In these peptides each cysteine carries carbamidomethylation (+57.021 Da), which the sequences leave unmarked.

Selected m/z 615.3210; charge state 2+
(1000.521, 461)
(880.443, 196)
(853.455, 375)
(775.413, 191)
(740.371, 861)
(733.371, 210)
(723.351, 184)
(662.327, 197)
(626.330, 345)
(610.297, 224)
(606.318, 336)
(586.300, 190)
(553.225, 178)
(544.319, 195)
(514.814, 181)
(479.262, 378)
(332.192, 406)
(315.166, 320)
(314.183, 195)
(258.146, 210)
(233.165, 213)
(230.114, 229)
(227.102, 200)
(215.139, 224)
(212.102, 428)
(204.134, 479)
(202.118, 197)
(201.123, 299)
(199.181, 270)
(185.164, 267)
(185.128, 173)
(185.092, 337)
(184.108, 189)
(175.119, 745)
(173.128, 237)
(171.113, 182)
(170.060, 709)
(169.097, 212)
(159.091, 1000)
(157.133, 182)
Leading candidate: QTFINFFQGK, probability 0.99
Modified residues: none | Calculated monoisotopic mass: 1228.6241 Da | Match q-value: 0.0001 | Neutral mass: 1228.627 Da | Order taken from the database: Q1-T2, G9-K10
Fragment matches:
(1000.521, 461) y8
(880.443, 196) ?
(853.455, 375) y7
(775.413, 191) ?
(740.371, 861) y6
(733.371, 210) b6-18
(723.351, 184) y6-17
(662.327, 197) ?
(626.330, 345) y5
(610.297, 224) ?
(606.318, 336) p-18^2
(586.300, 190) b5-18
(553.225, 178) ?
(544.319, 195) ?
(514.814, 181) ?
(479.262, 378) y4
(332.192, 406) y3
(315.166, 320) y3-17
(314.183, 195) y3-18
(258.146, 210) ?
(233.165, 213) ?
(230.114, 229) b2
(227.102, 200) ?
(215.139, 224) ?
(212.102, 428) b2-18
(204.134, 479) y2
(202.118, 197) a2
(201.123, 299) ?
(199.181, 270) ?
(185.164, 267) ?
(185.128, 173) ?
(185.092, 337) ?
(184.108, 189) ?
(175.119, 745) ?
(173.128, 237) ?
(171.113, 182) ?
(170.060, 709) ?
(169.097, 212) ?
(159.091, 1000) ?
(157.133, 182) ?

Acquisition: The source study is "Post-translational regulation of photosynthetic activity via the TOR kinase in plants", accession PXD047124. Sampled organism(s): Nicotiana benthamiana. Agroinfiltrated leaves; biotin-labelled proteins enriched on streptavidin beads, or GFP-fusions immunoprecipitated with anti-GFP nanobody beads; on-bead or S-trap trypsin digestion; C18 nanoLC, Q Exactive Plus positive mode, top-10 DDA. Experimental condition: material: leaf; treatment: biotin labelling; time: 2 h; extract: streptavidin enrichment of biotinylated proteins. The proteins were cleaved with trypsin. Fragmented using HCD.